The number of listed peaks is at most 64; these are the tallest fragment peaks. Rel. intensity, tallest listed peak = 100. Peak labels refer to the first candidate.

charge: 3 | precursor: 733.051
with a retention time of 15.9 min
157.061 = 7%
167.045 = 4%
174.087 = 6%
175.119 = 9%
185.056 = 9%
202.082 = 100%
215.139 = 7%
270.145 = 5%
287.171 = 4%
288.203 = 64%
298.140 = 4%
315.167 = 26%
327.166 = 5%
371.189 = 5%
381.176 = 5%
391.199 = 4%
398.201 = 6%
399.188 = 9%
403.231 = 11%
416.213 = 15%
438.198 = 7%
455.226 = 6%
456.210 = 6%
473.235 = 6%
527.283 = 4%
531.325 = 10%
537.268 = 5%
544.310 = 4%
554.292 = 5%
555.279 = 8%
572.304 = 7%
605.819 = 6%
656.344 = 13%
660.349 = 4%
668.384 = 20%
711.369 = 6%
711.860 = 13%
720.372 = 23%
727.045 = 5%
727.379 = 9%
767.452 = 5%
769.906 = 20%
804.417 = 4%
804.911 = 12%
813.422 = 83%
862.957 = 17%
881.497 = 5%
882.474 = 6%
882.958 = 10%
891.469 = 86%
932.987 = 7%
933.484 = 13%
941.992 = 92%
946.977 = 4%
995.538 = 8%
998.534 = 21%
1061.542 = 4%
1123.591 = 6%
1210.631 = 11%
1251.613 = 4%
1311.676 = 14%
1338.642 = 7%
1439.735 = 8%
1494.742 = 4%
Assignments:
mz,ion
174.087,a(2)
175.119,y(1)
185.056,b(2)-NH3
202.082,b(2)
215.139,LT internal
287.171,a(3)
288.203,y(2)
298.140,b(3)-NH3
315.167,b(3)
398.201,b(4)-H2O
399.188,b(4)-NH3
403.231,y(3)
416.213,b(4)
455.226,b(5)-H2O
456.210,b(5)-NH3
473.235,b(5)
531.325,y(4)
544.310,a(6)
554.292,b(6)-H2O
555.279,b(6)-NH3
572.304,b(6)
605.819,y(10)++
656.344,y(11)++
668.384,y(5)
711.369,y(12)-H2O++
711.860,y(12)-NH3++
720.372,y(12)++
727.045,p-H2O+++
727.379,p-NH3+++
767.452,y(6)
769.906,y(13)++
804.417,y(14)-H2O++
804.911,y(14)-NH3++
813.422,y(14)++
862.957,y(15)++
881.497,y(7)
882.958,y(16)-NH3++
891.469,y(16)++
932.987,y(17)-H2O++
933.484,y(17)-NH3++
941.992,y(17)++
995.538,y(8)
998.534,y(18)++
1123.591,y(9)
1210.631,y(10)
1311.676,y(11)
1439.735,y(12)
Possible identities: {"SNLTGVSVQTSQNNVHKDIR": 0.99}
PTMs: none
Formula: C90H153N31O33
Calculated mass: 2196.1247 Da
Intensity explained: 91%
Species: Cellulophaga lytica
Precursor neutral mass: 2196.131 Da
Order not shown by the fragments: S1-N2

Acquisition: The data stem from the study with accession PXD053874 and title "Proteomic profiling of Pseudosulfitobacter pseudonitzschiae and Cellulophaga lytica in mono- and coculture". The study covers Cellulophaga lytica and Pseudosulfitobacter pseudonitzschiae. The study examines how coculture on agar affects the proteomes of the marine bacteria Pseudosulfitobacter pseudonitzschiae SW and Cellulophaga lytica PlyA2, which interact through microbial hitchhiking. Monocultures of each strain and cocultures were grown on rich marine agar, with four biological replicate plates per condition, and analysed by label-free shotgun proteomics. Proteolysis: trypsin. Recorded with HCD fragmentation (instrument: Orbitrap Exploris 480).